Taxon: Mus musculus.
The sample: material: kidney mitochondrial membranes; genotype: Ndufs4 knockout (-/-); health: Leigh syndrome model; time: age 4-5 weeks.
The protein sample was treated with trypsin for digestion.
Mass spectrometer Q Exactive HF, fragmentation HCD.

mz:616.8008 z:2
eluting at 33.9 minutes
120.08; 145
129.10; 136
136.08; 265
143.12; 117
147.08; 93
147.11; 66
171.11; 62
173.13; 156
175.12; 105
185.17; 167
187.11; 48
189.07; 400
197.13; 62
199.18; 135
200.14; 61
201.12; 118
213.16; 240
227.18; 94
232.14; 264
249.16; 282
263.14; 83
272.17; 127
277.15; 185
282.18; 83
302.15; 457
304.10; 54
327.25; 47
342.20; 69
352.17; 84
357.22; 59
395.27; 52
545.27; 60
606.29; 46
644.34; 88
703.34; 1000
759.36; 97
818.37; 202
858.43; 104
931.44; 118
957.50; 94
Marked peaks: 175.12 y1, 232.14 y2, 606.29 y6, 703.34 y7, 352.17 y7++, 818.37 y8, 931.44 y9, 189.07 b2, 302.15 b3, 143.12 int(GL-CO), 171.11 int(GL), 199.18 int(LL-CO), 227.18 int(LL), 342.20 int(LLD)
Match: MGLLDPATSDGR 99%
PTMs: none
Molecular formula: C50H85N15O19S
Theoretical neutral mass: 1231.5867 Da
Mass error: +0.3 ppm
Matched intensity: 51%
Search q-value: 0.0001
From protein: Glycerol-3-phosphate dehydrogenase, mitochondrial (Gpd2, Q64521)
Species: Mus musculus
Observed mass: 1231.587 Da
Cleavage: one end was not made by the enzyme
Residues whose order the peaks leave open: M1-G2, A7-D10